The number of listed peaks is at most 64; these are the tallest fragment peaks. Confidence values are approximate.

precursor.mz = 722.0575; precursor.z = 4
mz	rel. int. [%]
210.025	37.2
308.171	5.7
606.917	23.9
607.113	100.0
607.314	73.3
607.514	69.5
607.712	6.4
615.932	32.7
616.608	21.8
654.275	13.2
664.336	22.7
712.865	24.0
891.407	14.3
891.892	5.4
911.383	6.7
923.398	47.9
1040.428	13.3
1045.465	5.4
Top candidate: HAVWC(cam)QEEPM(ox)NQGAWYSSQHHMR
Confidence: tentative, 50%
Alternative assignments: HAVWC(cam)QEEPMNQGAWYSSQHHM(ox)R [doubtful, 10%]
Measured neutral mass: 2884.201 Da
Assignments for the leading candidate: 308.171: b3, 615.932: y15+++, 654.275: b5, 911.383: b7, 923.398: y15++, 1040.428: b8, 1045.465: y8

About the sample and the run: Sample source (organism): Pseudomonas putida KT2440. Recorded for this sample: strain: PaW85 (KT2440 isogenic); material: whole cells; genotype: truA deletion; medium: M9 glucose + casamino acids; time: mid-log phase. Digestion enzyme: trypsin. Spectrometer: LTQ Orbitrap XL.